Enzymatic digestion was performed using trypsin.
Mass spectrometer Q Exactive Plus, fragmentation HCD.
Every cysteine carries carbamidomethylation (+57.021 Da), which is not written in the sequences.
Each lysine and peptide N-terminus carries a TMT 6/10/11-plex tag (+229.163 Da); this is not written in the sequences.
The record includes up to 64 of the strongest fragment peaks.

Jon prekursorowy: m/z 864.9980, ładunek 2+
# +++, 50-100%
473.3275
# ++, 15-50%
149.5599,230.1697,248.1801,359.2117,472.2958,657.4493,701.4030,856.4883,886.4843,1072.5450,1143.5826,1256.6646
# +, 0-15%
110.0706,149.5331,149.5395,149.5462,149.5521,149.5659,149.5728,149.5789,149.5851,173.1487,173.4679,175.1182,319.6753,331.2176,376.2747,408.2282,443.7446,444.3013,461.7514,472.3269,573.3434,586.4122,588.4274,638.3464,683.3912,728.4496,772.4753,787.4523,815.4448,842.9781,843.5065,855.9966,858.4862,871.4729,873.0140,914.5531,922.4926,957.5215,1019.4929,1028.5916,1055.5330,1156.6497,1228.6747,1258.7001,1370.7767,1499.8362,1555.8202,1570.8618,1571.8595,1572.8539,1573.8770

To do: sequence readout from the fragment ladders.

The precursor appears at m/z 864.9980 with charge 2+; its neutral mass is 1727.981 Da.

y fragments, read from the C-terminus, starting with one water and one proton (19.018):
y1 376.2747: +357.2569 = K(+229.16)
y2 473.3275: +97.0528 = P
y3 586.4122: +113.0847 = L/I
y4 657.4493: +71.0371 = A
y5 772.4753: +115.0260 = D
y6 843.5065: +71.0312 = A
y7 914.5531: +71.0466 = A
y8 1028.5916: +114.0385 = N
y9 1156.6497: +128.0581 = Q
y11 1370.7767: +214.1270 = perhaps L/I + T (order unknown)
Spacing between the final y ion and MH+: 358.21 = E with the terminal +229.16

For the b series, read from the N-terminus and start from a proton (1.007):
b1 359.2117: +358.2044 = E with the terminal +229.16
b2 472.2958: +113.0841 = L/I
b3 573.3434: +101.0476 = T
b4 701.4030: +128.0596 = Q
b5 815.4448: +114.0418 = N
b6 886.4843: +71.0395 = A
b7 957.5215: +71.0372 = A
b8 1072.5450: +115.0235 = D
b9 1143.5826: +71.0376 = A
b10 1256.6646: +113.0820 = L/I
Last b ion to MH+ minus water: 454.31 = perhaps K(+229.16) + P (order unknown)

Peptide match EITQNAADALPK; calc. mass 1727.982 Da. Note that the steps do not separate L from I.

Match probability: 99%
Peak labels:
tag ion 230.17
a_1+ 331.22
b_1+ 359.21
y_1+ 376.27
a_2+ 444.30
b_2+ 472.30
y_2+ 473.33
b_3+ 573.34
y_3+ 586.41
y_4+ 657.45
b_4-H2O+ 683.39
b_4+ 701.40
y_5+ 772.48
a_5+ 787.45
b_5+ 815.44
y_6+ 843.51
p-H2O++ 856.00
p-NH3++ 856.49
a_6+ 858.49
b_6+ 886.48
y_7+ 914.55
b_7+ 957.52
y_8+ 1028.59
b_8+ 1072.55
b_9+ 1143.58
y_9+ 1156.65
a_10+ 1228.67
b_10+ 1256.66
y_11+ 1370.78